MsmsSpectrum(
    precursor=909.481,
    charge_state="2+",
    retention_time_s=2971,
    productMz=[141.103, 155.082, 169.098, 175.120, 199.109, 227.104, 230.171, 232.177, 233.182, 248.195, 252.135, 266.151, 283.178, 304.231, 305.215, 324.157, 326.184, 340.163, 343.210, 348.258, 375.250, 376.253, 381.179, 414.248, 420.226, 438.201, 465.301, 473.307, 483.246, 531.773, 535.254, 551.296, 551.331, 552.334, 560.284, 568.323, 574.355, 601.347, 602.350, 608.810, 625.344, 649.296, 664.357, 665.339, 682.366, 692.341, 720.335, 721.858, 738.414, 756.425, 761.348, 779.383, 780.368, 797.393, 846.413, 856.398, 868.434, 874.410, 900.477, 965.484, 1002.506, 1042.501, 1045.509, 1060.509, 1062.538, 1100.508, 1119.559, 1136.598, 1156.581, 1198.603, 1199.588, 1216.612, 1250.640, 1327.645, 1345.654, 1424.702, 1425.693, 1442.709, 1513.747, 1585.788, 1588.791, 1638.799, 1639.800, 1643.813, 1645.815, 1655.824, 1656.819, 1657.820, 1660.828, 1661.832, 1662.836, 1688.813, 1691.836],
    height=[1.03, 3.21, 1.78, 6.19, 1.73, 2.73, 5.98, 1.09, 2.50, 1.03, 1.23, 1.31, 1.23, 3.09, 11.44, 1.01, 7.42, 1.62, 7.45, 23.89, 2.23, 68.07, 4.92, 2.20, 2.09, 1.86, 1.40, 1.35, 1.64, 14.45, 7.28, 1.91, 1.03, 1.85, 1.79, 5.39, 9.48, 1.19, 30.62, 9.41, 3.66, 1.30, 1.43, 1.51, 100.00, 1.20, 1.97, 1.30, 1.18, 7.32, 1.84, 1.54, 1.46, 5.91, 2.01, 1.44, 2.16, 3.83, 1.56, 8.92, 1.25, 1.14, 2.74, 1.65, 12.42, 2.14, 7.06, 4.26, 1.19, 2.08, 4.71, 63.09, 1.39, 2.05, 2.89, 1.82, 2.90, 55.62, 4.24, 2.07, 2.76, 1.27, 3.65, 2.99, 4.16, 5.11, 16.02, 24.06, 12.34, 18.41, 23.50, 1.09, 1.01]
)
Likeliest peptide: (+304.21)-APEPGPPADGGPGAPAR - firm, 99%
Explained intensity: 76%
Protein match: Sorting nexin-18 (Snx18, Q91ZR2)
Position in protein: 61-77
Observed mass: 1816.947 Da
Order not fixed by the main ion series: P12-G13, P15-A16
Ions assigned:
- y8, 682.366
- b1, 376.253
- y14, 1216.612
- y16, 1442.709
- b3, 602.350
- a1, 348.258
- y12^2, 531.773
- y12, 1062.538
- tag ion, 305.215
- a3, 574.355
- y14^2, 608.810
- y11, 965.484
- y3, 343.210
- y3-NH3, 326.184
- b5, 756.425
- internal-PGPPAD, 535.254
- y13, 1119.559
- y1, 175.120
- y9, 797.393
- y6, 568.323
- internal-PEPG, 381.179
- y14-NH3, 1199.588
- b9, 1136.598
- y7, 625.344
- internal-PG, 155.082
- y16-NH3, 1425.693
- y15, 1345.654
- y12-NH3, 1045.509
- internal-PE, 227.104
- y4, 414.248
- y10, 868.434
- internal-PGPPA, 420.226
- y14-H2O, 1198.603
- y15-H2O, 1327.645
- y6-NH3, 551.296
- internal-PPADG, 438.201
- y16-H2O, 1424.702
- y13^2, 560.284
- internal-PA, 169.098
- internal-PE-CO, 199.109
- y11^2, 483.246
- parent-H2O^2, 900.477
- y9-H2O, 779.383
- y8-NH3, 665.339
- y9-NH3, 780.368
- b11, 1250.640
- b2, 473.307
- internal-PPA, 266.151
- y16^2, 721.858
- internal-PGP, 252.135
- b5-H2O, 738.414
- internal-PA-CO, 141.103
- internal-PEP, 324.157

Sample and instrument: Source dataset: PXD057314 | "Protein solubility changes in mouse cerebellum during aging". The sample is from Mus musculus. Sample details: run type: fraction series; material: cerebellum; fraction: 30. The sample was digested using trypsin. These are HCD spectra acquired on Orbitrap Exploris 480.